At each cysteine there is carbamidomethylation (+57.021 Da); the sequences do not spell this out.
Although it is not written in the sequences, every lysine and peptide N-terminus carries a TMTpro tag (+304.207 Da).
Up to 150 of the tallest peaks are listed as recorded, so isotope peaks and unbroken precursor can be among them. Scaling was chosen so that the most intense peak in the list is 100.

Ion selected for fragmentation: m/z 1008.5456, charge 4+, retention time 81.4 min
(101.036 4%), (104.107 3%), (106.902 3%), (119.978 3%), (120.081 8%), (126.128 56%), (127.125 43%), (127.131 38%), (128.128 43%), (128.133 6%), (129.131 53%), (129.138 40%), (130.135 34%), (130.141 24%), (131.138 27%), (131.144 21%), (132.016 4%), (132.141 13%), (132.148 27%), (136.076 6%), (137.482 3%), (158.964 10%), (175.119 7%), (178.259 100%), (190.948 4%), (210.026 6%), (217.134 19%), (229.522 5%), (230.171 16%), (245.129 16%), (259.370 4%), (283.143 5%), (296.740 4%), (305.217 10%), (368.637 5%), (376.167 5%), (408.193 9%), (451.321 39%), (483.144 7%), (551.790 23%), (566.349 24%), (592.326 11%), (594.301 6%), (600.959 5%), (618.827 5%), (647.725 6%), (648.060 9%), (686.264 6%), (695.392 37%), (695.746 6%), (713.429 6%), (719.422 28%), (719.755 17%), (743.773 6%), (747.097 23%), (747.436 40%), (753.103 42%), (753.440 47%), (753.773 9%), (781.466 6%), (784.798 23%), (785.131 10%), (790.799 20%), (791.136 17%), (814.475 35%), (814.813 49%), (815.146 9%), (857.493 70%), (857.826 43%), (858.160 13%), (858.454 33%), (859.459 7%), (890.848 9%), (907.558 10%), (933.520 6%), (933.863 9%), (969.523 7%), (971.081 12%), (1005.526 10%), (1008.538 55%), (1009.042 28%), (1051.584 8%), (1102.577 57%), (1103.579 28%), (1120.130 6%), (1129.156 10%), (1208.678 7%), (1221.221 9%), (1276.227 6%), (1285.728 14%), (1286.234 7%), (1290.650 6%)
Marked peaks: {"451.321": "y1 +K", "566.349": "y2 +D", "695.392": "y3 +E", "858.454": "y4 +Y", "1005.526": "y5 +F", "1102.577": "y6 +P", "551.790": "y6^2+", "592.326": "b3 +TAD", "971.081": "b10^2+", "647.725": "b10^3+", "695.746": "b12^3+ +GS", "719.422": "b13^3+ +A", "1129.156": "b14^2+ +T", "753.103": "b14^3+", "790.799": "b15^3+ +I", "1221.221": "b16^2+ +A", "814.475": "b16^3+", "1285.728": "b17^2+ +E", "857.493": "b17^3+", "933.520": "b19^3+ +VE", "217.134": "internal PF-28", "245.129": "internal PF", "376.167": "internal MPF", "408.193": "internal PFY", "120.081": "imm(F)", "136.076": "imm(Y)", "305.217": "whole tag", "126.128": "tag reporter", "127.125": "tag reporter", "127.131": "tag reporter", "128.128": "tag reporter", "128.133": "tag reporter", "129.131": "tag reporter", "129.138": "tag reporter", "130.135": "tag reporter", "130.141": "tag reporter", "131.138": "tag reporter", "131.144": "tag reporter", "132.141": "tag reporter", "132.148": "tag reporter", "648.060": "b10^3+ iso1", "719.755": "b13^3+ iso1", "753.440": "b14^3+ iso1", "753.773": "b14^3+ iso2", "791.136": "b15^3+ iso1", "814.813": "b16^3+ iso1", "815.146": "b16^3+ iso2", "857.826": "b17^3+ iso1", "858.160": "b17^3+ iso2", "859.459": "y4 iso1", "933.863": "b19^3+ iso1", "1103.579": "y6 iso1", "1286.234": "b17^2+ iso1"}
Leading candidate: TADKNKLEGAGSATIAEVEMPFYEDK
Chance of being right: 90%
Mods: only the fixed ones; Calculated mass: 4030.1715 Da; Error: -4.5 ppm; Intensity explained: 73%; Bonds covered: 15 of 25; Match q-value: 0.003; From protein: Microtubule-associated protein 2 (Map2, P20357); Protein positions: 539-564; Neutral mass: 4030.153 Da; Order taken from the database: T1-D3, K4-A10, G11-S12, V18-E19

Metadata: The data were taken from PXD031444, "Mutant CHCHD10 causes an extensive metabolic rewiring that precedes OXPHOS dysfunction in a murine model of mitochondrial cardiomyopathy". organism=Mus musculus. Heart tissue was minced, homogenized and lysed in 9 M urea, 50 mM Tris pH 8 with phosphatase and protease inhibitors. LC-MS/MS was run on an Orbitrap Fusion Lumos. Conditions of this sample: material: heart. Proteolysis was carried out with trypsin. Data were collected with HCD fragmentation on Orbitrap Fusion Lumos.